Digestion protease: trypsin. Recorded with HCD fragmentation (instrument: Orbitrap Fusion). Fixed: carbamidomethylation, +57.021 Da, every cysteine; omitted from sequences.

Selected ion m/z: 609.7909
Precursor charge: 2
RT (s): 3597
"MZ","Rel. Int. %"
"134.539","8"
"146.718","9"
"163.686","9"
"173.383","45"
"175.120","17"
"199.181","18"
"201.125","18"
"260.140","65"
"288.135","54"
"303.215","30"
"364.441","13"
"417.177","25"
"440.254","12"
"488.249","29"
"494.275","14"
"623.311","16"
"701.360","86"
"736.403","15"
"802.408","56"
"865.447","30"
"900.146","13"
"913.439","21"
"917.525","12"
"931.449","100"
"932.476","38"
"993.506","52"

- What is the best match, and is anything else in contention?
  TWETPEGDKR, 0.99

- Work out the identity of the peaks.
  y1 at 175.120, a2 at 260.140, b2 at 288.135, y2 at 303.215, b3 at 417.177, y6 at 701.360, y7 at 802.408, y8-H2O at 913.439, y8 at 931.449

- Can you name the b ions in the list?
  b2 and b3.

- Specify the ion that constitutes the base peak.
  The peak at m/z 931.449 is assigned to y8, which represents the last 8 residues (ETPEGDKR), charge 1+.

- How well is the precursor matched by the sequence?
  Error in ppm: -0.3 (calculated m/z 609.7911).